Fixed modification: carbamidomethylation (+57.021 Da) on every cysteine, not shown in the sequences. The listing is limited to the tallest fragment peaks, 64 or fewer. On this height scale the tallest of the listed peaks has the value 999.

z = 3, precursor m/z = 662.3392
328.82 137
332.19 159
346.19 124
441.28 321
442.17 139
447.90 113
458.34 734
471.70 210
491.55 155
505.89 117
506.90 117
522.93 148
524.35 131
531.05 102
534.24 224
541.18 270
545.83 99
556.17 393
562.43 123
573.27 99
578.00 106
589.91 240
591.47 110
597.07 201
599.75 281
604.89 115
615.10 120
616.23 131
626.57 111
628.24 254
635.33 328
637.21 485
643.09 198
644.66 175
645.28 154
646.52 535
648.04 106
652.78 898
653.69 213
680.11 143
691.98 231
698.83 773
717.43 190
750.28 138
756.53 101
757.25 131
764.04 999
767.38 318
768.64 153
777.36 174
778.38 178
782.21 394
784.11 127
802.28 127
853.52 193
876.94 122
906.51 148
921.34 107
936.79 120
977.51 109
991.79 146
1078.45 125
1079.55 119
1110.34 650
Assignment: SEEPLSIISQIAAGMPEGR (prob. 90%)
Modifications: none; Molecular formula: C84H141N23O30S; Precursor error: +1.1 ppm; Share of listed intensity explained: 24%; Backbone bonds with an ion: 8 of 18; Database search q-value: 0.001; Protein: UDP-N-acetylmuramoyl-L-alanyl-D-glutamate--2,6-diaminopimelate ligase (murE, B2UPL3); Protein positions: 418-436; Organism: Akkermansia muciniphila; Neutral mass: 1983.996 Da; Order taken from the database: S1-E3, P4-L5, S6-I7, I8-I11, P16-R19
Labelled peaks: b3 346.19 | y4 458.34 | b5 556.17 | b11 2+ 599.75 | b12 2+ 635.33 | y6 646.52 | b14 2+ 698.83 | y7 717.43 | b7 756.53

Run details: Source organism: Akkermansia muciniphila ATCC BAA-835. The sample: strain: Muc T (ATCC BAA-835); material: cells; genotype: wild type; medium: basal medium with 0.5% purified mucin; time: 15 h. Enzymatic digestion was performed using trypsin. The measurements used LTQ Orbitrap as the mass spectrometer and CID for fragmentation. Low-resolution MS/MS; allow 0.5 m/z on fragment masses.